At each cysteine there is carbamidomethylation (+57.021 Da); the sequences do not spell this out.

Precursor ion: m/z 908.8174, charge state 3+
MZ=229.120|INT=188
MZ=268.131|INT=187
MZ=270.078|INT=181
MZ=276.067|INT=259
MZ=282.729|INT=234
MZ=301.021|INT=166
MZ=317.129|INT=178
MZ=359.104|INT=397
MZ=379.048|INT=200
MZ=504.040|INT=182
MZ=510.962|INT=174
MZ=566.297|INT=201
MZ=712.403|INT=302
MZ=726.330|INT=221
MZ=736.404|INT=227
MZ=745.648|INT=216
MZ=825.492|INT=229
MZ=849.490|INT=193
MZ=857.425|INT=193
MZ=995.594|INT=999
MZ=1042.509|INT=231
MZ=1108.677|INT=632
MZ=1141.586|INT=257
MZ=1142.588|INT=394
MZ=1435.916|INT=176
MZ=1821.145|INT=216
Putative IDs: {"[Formyl]-EKVETELQGVCDTVLGLLDSHLIK": "low, 40%"}
Observed mass: 2723.430 Da
Assigned peaks:
MZ=229.120|INT=188 int. VE
MZ=268.131|INT=187 b2-H2O
MZ=270.078|INT=181 unknown
MZ=276.067|INT=259 int. CD
MZ=282.729|INT=234 unknown
MZ=301.021|INT=166 unknown
MZ=317.129|INT=178 int. GVC
MZ=359.104|INT=397 unknown
MZ=379.048|INT=200 unknown
MZ=504.040|INT=182 unknown
MZ=510.962|INT=174 unknown
MZ=566.297|INT=201 unknown
MZ=712.403|INT=302 y6
MZ=726.330|INT=221 b6-H2O
MZ=736.404|INT=227 unknown
MZ=745.648|INT=216 unknown
MZ=825.492|INT=229 y7
MZ=849.490|INT=193 unknown
MZ=857.425|INT=193 b7
MZ=995.594|INT=999 y9
MZ=1042.509|INT=231 b9
MZ=1108.677|INT=632 y10
MZ=1141.586|INT=257 b10
MZ=1142.588|INT=394 unknown
MZ=1435.916|INT=176 unknown
MZ=1821.145|INT=216 unknown

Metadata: The sample analysed here came from Homo sapiens. The sample: strain: MDA-MB-231; material: conditioned medium (secretome); health: breast cancer; time: 48 h conditioning. The digest was prepared with trypsin. The instrument was Q Exactive HF.